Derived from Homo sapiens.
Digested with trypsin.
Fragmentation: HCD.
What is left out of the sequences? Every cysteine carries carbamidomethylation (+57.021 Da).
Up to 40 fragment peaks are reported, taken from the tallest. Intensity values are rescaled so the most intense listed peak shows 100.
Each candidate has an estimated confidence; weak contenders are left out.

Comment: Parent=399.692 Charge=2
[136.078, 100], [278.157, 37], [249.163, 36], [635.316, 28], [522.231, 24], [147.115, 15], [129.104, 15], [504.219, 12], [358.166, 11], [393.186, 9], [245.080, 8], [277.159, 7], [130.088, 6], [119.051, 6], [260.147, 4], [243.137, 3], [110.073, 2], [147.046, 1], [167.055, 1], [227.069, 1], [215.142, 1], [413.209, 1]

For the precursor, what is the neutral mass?
797.369 Da, from (m/z − 1.00728) × 2.

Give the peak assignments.
147.12 -> y1, 278.16 -> y2, 393.19 -> y3, 522.23 -> y4, 635.32 -> y5, 277.16 -> b2, 129.10 -> y1-H2O, 130.09 -> y1-NH3, 260.15 -> y2-H2O, 504.22 -> y4-H2O, 249.16 -> a2, 215.14 -> LE-CO internal, 227.07 -> ED-H2O internal, 243.14 -> LE internal, 245.08 -> ED internal, 358.17 -> LED internal, 136.08 -> Imm-Y

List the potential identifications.
YLEDMK 0.99

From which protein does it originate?
Serpin B10 (SERPINB10, P48595), residues 126 to 131.